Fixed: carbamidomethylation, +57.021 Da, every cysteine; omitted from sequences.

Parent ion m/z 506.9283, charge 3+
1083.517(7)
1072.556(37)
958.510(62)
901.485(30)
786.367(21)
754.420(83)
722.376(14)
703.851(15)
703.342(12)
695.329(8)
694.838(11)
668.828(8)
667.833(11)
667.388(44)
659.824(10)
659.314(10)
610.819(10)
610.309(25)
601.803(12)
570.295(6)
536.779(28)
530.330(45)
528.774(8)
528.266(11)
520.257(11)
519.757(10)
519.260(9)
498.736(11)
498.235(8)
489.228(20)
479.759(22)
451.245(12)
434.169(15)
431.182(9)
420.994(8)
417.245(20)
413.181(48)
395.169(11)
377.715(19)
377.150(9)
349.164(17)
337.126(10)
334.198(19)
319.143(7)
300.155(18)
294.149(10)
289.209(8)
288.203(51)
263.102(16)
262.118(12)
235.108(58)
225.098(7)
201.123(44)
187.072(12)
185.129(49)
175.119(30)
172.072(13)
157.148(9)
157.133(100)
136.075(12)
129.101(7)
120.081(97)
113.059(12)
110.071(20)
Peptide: LADFNGFSHLELR (0.99)
PTMs: none
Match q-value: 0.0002
Source protein: Agrin (AGRN, O00468)
Peptide ends: one end was not made by the enzyme
Order taken from the database: none
Peak annotations:
- Imm-H, 110.07
- Imm-F, 120.08
- a2, 157.13
- int NG, 172.07
- y1, 175.12
- b2, 185.13
- int AD, 187.07
- int SH, 225.10
- int FS, 235.11
- int FN, 262.12
- int DF, 263.10
- y2, 288.20
- b3, 300.16
- y5^2, 334.20
- y6^2, 377.72
- y3, 417.25
- int DFNG, 434.17
- y7^2, 451.25
- y8^2, 479.76
- y9-NH3^2, 528.27
- y4, 530.33
- y9^2, 536.78
- y10-NH3^2, 601.80
- y10^2, 610.31
- y11-NH3^2, 659.31
- y5, 667.39
- y11^2, 667.83
- y12-NH3^2, 694.84
- y12^2, 703.34
- y6, 754.42
- y7, 901.49
- y8, 958.51
- y9, 1072.56

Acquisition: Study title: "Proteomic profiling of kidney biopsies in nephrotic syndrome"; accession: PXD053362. In terms of species, the sample is from Homo sapiens. The sample: material: laser-microdissected kidney biopsy tissue (FFPE); clinical group: idiopathic nephrotic syndrome. Proteolysis: trypsin. Note that the data were acquired on Orbitrap Exploris 480 with HCD fragmentation.